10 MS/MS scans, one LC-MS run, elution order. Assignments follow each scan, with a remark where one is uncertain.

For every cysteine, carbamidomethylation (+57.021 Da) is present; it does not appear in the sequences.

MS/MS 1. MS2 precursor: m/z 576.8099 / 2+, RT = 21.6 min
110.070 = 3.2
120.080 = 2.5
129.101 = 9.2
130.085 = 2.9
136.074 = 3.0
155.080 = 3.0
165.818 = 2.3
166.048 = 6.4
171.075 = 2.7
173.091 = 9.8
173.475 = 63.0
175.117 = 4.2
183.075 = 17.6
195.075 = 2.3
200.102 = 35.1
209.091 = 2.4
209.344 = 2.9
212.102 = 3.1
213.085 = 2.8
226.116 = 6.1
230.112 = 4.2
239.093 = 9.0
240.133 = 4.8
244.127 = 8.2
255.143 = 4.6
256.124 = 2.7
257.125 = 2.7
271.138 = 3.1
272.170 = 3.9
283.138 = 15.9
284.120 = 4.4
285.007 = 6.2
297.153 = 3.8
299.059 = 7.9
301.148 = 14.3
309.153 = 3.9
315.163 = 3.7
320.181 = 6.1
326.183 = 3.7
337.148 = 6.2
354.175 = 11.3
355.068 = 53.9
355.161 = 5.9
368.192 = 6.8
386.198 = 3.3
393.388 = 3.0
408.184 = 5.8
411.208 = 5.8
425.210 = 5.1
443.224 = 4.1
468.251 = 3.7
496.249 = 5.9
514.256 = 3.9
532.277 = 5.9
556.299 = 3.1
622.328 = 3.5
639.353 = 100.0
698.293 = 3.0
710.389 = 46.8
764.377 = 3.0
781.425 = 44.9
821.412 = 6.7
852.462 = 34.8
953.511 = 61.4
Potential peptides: not identified
Precursor neutral mass: 1151.605 Da

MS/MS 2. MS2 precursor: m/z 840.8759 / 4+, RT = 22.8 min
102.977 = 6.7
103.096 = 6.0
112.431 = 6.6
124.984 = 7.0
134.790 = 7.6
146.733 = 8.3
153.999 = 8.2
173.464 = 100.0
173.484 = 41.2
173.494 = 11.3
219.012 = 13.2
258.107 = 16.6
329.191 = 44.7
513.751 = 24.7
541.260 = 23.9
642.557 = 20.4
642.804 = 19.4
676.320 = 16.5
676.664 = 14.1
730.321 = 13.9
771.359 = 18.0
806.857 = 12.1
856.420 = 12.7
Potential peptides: no peptide assigned
Precursor neutral mass: 3359.474 Da

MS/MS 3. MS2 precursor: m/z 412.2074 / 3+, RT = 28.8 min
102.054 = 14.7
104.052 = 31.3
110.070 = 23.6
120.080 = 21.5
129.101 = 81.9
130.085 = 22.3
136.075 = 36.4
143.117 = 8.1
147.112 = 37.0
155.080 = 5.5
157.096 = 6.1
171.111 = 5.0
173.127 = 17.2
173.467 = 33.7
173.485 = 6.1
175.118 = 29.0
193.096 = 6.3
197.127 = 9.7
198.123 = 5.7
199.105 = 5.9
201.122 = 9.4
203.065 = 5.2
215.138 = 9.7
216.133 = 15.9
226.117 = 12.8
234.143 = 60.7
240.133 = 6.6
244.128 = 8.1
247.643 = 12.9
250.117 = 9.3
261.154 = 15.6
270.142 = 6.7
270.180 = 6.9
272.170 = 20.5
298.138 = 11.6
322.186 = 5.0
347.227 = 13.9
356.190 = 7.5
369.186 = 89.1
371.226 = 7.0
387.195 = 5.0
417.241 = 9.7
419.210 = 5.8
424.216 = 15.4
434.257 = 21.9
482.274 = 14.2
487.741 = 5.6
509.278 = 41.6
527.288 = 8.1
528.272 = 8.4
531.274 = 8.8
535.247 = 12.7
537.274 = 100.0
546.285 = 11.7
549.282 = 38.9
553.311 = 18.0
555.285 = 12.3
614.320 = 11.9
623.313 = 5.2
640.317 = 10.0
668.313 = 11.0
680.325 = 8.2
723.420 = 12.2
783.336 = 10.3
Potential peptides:
1) ETRPAMDSLSK, probability 0.99
Calculated mass: 1233.6023 Da
Share of listed intensity explained: 54%
Backbone bonds with an ion: 7 of 10
Precursor neutral mass: 1233.600 Da
Peak identities: {"102.05": "a1", "104.05": "Imm-M", "129.10": "y1-H2O", "130.09": "y1-NH3", "147.11": "y1", "173.13": "int. SL-CO", "201.12": "int. SL", "203.07": "int. DS", "216.13": "y2-H2O", "234.14": "y2", "347.23": "y3", "369.19": "b3-H2O", "387.20": "b3", "434.26": "y4", "527.29": "a5", "531.27": "y5-H2O", "537.27": "b5-H2O", "549.28": "y5", "555.29": "b5", "668.31": "b6-H2O", "680.33": "y6", "783.34": "b7-H2O"}

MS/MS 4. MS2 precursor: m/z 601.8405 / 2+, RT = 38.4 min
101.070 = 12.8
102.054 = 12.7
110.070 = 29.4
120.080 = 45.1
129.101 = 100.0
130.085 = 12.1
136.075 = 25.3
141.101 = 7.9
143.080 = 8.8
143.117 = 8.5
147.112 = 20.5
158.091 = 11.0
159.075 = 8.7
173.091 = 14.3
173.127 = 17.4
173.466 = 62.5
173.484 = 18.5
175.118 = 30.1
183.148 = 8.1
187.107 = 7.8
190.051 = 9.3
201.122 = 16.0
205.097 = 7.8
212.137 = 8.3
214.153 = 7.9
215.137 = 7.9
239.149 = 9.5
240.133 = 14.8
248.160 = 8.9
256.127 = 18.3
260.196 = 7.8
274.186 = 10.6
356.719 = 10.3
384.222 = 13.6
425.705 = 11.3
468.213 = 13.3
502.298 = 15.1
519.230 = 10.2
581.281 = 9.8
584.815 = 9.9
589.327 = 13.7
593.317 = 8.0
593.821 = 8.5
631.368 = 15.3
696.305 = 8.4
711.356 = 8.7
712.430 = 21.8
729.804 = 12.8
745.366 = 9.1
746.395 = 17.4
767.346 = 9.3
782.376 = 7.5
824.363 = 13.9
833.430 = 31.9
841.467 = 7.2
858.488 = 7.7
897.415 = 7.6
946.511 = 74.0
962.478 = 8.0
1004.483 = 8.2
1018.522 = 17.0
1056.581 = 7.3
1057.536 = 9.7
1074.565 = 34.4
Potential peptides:
1) KQLSDETLLR, probability 0.98
Calculated mass: 1201.6667 Da
Share of listed intensity explained: 28%
Backbone bonds with an ion: 6 of 9
Taxon: Labeo rohita
Precursor neutral mass: 1201.666 Da
Peak identities: {"101.07": "Imm-Q", "102.05": "Imm-E", "158.09": "y1-NH3", "175.12": "y1", "239.15": "b2-H2O", "240.13": "b2-NH3", "593.32": "p-NH3^2", "593.82": "p-NH3^2 M+1", "631.37": "y5", "746.40": "y6", "833.43": "y7", "946.51": "y8", "1057.54": "y9-NH3", "1074.57": "y9"}

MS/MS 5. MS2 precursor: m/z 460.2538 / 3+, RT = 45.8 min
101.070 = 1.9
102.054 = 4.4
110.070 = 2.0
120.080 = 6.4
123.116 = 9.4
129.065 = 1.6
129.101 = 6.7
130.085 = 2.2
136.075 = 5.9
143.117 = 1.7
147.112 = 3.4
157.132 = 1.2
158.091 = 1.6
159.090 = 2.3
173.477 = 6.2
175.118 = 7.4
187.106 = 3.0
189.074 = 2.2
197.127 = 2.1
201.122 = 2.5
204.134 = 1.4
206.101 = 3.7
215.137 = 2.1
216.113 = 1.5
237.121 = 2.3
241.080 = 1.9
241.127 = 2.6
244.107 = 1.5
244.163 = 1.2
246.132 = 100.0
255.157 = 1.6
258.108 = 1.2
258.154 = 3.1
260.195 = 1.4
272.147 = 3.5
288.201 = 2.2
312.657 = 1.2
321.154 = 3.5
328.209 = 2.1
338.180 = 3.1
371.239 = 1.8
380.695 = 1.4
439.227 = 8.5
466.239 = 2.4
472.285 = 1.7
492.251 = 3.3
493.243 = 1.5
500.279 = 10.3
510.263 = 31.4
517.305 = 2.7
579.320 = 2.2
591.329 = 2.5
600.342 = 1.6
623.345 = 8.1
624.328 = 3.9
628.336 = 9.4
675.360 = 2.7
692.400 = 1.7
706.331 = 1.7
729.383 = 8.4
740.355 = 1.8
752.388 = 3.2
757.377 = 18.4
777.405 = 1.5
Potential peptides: no confident match
Precursor neutral mass: 1377.740 Da

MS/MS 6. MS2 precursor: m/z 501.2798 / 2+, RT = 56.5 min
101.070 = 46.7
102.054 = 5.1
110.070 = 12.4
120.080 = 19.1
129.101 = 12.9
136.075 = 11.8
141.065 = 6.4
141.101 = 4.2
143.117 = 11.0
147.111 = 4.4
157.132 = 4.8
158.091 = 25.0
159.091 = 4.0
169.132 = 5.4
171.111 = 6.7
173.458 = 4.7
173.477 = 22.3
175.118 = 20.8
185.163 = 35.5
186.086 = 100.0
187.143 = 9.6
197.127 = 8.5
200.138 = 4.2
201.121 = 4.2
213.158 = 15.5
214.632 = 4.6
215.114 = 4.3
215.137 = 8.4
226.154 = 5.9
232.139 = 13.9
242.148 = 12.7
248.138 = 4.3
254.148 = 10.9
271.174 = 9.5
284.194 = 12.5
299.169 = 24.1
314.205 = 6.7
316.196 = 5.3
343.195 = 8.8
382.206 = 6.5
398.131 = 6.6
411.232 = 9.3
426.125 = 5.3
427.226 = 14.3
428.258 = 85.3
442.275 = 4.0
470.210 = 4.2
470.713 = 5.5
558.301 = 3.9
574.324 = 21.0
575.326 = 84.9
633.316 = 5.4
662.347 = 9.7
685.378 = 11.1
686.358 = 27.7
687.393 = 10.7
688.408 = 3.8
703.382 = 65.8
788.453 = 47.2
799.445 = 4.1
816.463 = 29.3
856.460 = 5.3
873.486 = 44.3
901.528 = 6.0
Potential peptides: no peptide assigned
Precursor neutral mass: 1000.545 Da

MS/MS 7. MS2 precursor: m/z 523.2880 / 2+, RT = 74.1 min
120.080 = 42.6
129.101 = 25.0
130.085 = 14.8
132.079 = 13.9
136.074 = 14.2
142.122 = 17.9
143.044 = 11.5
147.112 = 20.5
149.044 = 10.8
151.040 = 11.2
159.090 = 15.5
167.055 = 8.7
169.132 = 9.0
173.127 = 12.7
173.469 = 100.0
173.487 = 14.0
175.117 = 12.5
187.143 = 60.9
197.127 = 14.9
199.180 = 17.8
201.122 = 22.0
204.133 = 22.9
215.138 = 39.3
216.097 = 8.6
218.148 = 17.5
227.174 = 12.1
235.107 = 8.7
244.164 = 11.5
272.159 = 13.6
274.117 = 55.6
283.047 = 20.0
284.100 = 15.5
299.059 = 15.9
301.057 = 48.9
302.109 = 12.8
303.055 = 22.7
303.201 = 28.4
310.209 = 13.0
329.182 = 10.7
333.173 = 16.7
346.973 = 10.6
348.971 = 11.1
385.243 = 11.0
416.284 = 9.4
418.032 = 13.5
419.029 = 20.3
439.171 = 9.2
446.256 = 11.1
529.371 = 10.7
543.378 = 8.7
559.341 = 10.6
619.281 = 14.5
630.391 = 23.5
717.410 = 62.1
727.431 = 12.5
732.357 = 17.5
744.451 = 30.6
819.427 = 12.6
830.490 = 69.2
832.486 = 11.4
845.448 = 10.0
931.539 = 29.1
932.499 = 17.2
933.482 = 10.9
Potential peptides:
1) DWNTLIVGK, probability 0.90
Calculated mass: 1044.5604 Da
Share of listed intensity explained: 21%
Backbone bonds with an ion: 6 of 8
Precursor neutral mass: 1044.561 Da
Peak identities: {"129.10": "y1-H2O", "130.09": "y1-NH3", "147.11": "y1", "159.09": "Imm-W", "204.13": "y2", "274.12": "a2", "284.10": "b2-H2O", "302.11": "b2", "303.20": "y3", "416.28": "y4", "529.37": "y5", "727.43": "y7-NH3", "744.45": "y7"}
Further peaks fit a co-eluting peptide: LTLSALIDAK, 2+, precursor 522.82. Ions: b2 215.14, y2 218.15, y3 333.17, y4 446.26, y5 559.34, y7 717.41, y8 830.49, y9 931.54

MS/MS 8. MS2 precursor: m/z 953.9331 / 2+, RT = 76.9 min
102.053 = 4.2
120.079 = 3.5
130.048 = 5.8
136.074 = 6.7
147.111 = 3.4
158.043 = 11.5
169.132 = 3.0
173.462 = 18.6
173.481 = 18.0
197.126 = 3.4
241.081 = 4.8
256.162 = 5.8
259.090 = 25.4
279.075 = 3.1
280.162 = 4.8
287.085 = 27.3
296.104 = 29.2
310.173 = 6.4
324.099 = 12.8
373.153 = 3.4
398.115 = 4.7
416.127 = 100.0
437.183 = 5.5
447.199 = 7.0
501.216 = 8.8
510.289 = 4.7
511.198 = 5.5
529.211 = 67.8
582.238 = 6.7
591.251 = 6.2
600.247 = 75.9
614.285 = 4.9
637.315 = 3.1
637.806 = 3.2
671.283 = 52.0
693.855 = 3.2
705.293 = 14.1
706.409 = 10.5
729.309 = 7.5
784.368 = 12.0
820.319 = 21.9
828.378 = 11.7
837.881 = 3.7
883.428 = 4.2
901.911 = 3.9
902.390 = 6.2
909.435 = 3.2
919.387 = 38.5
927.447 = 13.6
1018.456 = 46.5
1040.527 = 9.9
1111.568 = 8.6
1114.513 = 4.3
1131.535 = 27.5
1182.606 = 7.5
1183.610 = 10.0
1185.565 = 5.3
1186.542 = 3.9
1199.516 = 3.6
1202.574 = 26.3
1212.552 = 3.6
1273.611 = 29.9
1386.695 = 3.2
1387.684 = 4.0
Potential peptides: unknown
Precursor neutral mass: 1905.852 Da

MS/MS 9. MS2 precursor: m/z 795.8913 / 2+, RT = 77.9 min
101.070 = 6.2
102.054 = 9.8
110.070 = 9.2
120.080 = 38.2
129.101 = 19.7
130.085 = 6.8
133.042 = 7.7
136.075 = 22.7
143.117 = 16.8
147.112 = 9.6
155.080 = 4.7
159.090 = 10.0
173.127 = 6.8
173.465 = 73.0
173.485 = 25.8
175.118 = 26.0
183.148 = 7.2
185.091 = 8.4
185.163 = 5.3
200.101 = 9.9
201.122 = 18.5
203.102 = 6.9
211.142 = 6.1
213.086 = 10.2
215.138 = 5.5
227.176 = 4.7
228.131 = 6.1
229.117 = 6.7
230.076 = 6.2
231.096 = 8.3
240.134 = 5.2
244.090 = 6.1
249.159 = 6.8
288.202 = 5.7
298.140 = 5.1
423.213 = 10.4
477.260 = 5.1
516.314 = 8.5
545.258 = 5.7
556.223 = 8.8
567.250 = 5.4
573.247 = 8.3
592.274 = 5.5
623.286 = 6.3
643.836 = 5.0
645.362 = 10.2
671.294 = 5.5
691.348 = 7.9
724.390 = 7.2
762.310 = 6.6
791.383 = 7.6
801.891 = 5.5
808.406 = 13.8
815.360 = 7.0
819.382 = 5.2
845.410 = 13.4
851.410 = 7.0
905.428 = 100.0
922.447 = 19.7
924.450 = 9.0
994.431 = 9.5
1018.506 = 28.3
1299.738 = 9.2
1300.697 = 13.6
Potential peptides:
1) TEDNLIPEDEFLR, probability 0.50
Precursor neutral mass: 1589.768 Da
Peak identities: {"102.05": "Imm-E", "120.08": "Imm-F", "175.12": "y1", "203.10": "a2", "213.09": "b2-H2O", "231.10": "b2", "288.20": "y2", "556.22": "b5-NH3", "573.25": "b5", "905.43": "y7", "1018.51": "y8"}

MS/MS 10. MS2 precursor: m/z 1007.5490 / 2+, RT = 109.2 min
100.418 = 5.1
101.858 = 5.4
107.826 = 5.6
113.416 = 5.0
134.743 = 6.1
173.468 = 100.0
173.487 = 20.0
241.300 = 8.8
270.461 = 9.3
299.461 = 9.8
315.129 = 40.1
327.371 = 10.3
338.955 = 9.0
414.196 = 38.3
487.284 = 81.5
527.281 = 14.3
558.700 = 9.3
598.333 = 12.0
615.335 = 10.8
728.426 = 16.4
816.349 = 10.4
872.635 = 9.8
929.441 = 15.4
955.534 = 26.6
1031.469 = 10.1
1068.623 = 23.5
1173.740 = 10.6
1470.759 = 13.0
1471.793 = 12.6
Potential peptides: not identified
Precursor neutral mass: 2013.083 Da

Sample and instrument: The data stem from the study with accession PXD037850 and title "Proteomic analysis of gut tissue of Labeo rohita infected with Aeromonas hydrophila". The material is from Labeo rohita. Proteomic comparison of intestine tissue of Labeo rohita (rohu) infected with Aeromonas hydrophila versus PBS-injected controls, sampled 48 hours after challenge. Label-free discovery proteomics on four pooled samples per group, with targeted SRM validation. Conditions of this sample: material: intestine tissue; treatment: vehicle (PBS injection); time: 48 hours post infection. The sample was digested using trypsin. Fragmentation was carried out by HCD, with Orbitrap Fusion as the instrument.